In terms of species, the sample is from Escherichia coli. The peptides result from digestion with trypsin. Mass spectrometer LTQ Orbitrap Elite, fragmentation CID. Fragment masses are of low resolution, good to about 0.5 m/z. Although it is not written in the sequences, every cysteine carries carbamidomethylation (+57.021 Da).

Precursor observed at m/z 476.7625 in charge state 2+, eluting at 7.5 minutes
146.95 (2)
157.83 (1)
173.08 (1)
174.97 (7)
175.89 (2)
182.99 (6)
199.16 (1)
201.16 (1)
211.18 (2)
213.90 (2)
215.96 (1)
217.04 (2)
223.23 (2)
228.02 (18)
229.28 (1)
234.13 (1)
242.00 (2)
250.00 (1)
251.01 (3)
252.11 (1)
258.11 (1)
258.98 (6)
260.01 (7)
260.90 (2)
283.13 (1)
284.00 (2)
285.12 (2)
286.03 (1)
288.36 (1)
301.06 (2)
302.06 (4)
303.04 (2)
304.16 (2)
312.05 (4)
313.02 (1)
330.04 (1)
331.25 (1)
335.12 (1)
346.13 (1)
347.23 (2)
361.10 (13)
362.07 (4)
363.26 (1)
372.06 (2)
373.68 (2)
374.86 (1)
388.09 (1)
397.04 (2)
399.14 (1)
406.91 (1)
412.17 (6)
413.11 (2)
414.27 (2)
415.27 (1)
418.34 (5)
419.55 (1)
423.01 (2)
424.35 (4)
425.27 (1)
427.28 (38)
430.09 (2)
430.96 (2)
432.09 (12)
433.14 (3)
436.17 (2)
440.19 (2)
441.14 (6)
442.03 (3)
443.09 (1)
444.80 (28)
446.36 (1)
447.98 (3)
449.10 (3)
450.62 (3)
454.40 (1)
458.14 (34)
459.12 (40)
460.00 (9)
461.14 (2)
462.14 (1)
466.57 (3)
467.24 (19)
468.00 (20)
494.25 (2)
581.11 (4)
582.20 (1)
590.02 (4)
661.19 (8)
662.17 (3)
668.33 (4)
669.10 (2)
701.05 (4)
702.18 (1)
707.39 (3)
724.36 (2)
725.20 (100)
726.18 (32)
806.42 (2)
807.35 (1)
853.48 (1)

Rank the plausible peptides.
VKGSSSM[+15.9949]LK
Est. probability: 0.99

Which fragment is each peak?
y1	146.95
b2	228.02
y2	260.01
y8^2	427.28
b5-H2O	441.14
b5	459.12
b5 iso1	460.00
y5	581.11
y5 iso1	582.20
y6	668.33
y7	725.20
y7 iso1	726.18